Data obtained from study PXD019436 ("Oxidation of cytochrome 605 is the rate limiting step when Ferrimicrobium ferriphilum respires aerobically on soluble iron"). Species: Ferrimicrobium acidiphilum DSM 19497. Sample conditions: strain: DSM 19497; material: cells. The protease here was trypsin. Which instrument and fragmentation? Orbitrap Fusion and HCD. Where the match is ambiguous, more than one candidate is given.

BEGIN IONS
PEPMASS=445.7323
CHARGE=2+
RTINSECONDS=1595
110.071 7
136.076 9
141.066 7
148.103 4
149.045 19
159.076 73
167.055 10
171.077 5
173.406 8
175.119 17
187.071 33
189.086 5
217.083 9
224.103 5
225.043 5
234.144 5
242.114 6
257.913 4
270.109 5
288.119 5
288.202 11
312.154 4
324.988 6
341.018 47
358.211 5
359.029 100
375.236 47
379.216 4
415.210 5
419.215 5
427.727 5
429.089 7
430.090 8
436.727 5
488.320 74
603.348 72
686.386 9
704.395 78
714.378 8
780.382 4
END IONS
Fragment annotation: 159.076: a2 | 175.119: y1 | 187.071: b2 | 189.086: int. TD-CO | 217.083: int. TD | 270.109: b3-H2O | 288.119: b3 | 288.202: y2 | 358.211: y3-NH3 | 375.236: y3 | 379.216: y7-H2O^2 | 436.727: parent-H2O^2 | 488.320: y4 | 603.348: y5 | 686.386: y6-H2O | 704.395: y6
Assignment: DATDLSLR (0.99)
Precursor error: -0.5 ppm; Share of listed intensity explained: 61%; Bonds covered: 6 of 7; Source protein: Uncharacterized protein (FEAC_07730, A0A0D8FWN4); Position in protein: 233-240; Taxon: Ferrimicrobium acidiphilum; Observed mass: 889.450 Da; Stretches of unproven order: D1-A2